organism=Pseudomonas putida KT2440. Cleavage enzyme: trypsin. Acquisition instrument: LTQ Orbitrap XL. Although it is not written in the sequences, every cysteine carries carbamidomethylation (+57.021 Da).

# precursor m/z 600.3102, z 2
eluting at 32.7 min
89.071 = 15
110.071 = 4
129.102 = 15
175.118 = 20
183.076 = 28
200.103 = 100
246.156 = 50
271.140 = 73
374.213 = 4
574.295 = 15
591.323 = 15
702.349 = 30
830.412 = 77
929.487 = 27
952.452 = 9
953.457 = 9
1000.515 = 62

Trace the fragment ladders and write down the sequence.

Given a precursor m/z of 600.3102 and a charge of 2+, the neutral mass equals 1198.606 Da.

y ions: C-terminus first, starting mass water plus a proton (19.018):
y1 175.118: +156.100 = R
y2 246.156: +71.038 = A
y3 374.213: +128.057 = Q
y5 574.295: +200.082 = a gap that may be A + E (this step gives no order)
y6 702.349: +128.054 = Q
y7 830.412: +128.063 = Q
y8 929.487: +99.075 = V
y9 1000.515: +71.028 = A
Last y -> MH+ (whole peptide): 199.10 = a gap that may be A + Q (this step gives no order)

From a start of one proton (1.007), the b ions read from the N-terminal end:
b2 200.103: +199.096 = a gap that may be A + Q (this step gives no order)
b3 271.140: +71.037 = A

That gives [gap 199.096]AVQQ[gap 200.082]QAR; these steps do not settle the rest.

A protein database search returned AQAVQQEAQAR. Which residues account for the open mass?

199.096 = AQ (calculated 199.096)
200.082 = EA (calculated 200.080)
The whole peptide comes to 1198.605 Da, against 1198.606 measured.

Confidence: near certain
Peak annotations:
| m/z | ion |
|---|---|
| 175.118 | y1 |
| 183.076 | b2-NH3 |
| 200.103 | b2 |
| 246.156 | y2 |
| 271.140 | b3 |
| 374.213 | y3 |
| 574.295 | y5 |
| 702.349 | y6 |
| 830.412 | y7 |
| 929.487 | y8 |
| 1000.515 | y9 |